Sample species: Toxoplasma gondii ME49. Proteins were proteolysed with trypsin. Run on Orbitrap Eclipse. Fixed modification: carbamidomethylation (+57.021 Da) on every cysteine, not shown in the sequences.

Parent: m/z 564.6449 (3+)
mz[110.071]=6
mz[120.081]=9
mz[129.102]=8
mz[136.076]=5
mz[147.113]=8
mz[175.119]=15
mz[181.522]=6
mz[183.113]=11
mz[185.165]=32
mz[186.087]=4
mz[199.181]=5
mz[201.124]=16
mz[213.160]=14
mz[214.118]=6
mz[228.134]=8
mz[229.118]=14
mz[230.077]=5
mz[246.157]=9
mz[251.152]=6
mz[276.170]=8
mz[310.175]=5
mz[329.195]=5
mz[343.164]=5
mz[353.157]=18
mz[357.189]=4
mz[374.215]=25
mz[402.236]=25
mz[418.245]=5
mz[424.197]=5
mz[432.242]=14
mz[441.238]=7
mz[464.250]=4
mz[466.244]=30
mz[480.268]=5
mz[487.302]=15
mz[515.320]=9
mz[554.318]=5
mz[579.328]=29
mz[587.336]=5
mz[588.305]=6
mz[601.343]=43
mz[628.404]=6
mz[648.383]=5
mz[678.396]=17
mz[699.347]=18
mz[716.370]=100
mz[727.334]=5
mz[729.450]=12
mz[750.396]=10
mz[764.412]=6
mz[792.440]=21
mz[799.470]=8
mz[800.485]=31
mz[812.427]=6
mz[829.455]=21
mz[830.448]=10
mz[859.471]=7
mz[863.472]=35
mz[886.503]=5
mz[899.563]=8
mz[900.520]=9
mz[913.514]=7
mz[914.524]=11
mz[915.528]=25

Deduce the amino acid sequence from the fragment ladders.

Precursor m/z 564.6449, charge 3+, neutral mass 1690.913 Da.

y ladder from the C-terminus, baseline water + proton = 19.018:
y1 175.119: +156.101 = R
y2 246.157: +71.038 = A
y3 374.215: +128.058 = Q
y4 487.302: +113.087 = L/I
y5 601.343: +114.041 = N
y6 716.370: +115.027 = D
y7 829.455: +113.085 = L/I
Going from the last y ion to the whole peptide (MH+): 862.47 = an unread stretch

b series, read from the N-terminus, starting from a proton (1.007):
b ion 353.157: +352.150 = an unread stretch
b ion 466.244: +113.087 = L/I
b ion 579.328: +113.084 = L/I
b ion 678.396: +99.068 = V
b ion 792.440: +114.044 = N
b ion 863.472: +71.032 = A

Sequence with mass gaps: [gap 352.150]LLVNALDNLQAR. L is written for L/I.

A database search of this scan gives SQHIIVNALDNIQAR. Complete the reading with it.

The gap of 352.150 is SQH, calculated 352.150.
Its calculated mass is 1690.911 Da, and the precursor gives 1690.913.

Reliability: 99%
Fragment annotation: 716.370 -> y6, 601.343 -> y5, 863.472 -> b8, 185.165 -> int. IV-CO, 466.244 -> b4, 579.328 -> b5, 374.215 -> y3, 829.455 -> y7, 792.440 -> b7, 699.347 -> y6-NH3, 353.157 -> b3, 678.396 -> b6, 201.124 -> int. LD-CO, 175.119 -> y1, 487.302 -> y4, 432.242 -> b8^2, 229.118 -> int. LD, 213.160 -> int. IV, 750.396 -> b14-H2O^2, 246.157 -> y2, 228.134 -> int. NI, 251.152 -> int. HI, 110.071 -> H immonium, 812.427 -> y7-NH3, 214.118 -> int. VN, 480.268 -> b9-NH3^2, 343.164 -> int. LDN, 230.077 -> int. DN, 186.087 -> int. NA, 357.189 -> y3-NH3